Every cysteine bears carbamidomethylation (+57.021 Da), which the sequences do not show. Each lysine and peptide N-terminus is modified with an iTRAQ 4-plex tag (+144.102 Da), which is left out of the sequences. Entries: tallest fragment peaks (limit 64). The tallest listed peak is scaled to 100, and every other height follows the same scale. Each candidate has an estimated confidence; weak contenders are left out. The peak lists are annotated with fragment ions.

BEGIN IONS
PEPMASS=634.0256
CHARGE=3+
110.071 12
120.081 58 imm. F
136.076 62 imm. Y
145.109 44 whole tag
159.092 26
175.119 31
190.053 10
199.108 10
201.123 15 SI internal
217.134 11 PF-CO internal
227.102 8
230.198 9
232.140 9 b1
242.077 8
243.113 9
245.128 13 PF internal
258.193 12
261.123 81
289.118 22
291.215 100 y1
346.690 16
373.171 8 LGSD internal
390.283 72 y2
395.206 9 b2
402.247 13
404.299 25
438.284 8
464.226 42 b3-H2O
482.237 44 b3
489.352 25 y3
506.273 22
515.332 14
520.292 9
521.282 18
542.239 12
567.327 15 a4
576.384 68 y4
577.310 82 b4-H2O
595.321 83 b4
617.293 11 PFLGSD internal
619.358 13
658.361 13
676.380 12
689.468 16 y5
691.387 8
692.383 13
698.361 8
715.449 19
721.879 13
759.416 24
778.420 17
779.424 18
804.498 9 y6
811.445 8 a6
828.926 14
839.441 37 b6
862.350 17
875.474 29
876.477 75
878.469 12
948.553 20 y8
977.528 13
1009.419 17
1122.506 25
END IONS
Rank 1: SYSIPFLGSDISVVK
Estimated confidence: very high, 99%
PTMs: only the fixed ones | Elemental formula: C83[13C]6H142N18[15N]2O25 | Explained intensity: 54% | Protein match: Saccharopine dehydrogenase-like oxidoreductase (Sccpdh, Q8R127) | Protein positions: 243-257 | Organism: Mus musculus | Precursor neutral mass: 1899.055 Da | Cleavage: one end was not made by the enzyme

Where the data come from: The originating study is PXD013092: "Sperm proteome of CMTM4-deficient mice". Source organism: Mus musculus. Digest: trypsin. Instrument used: Q Exactive.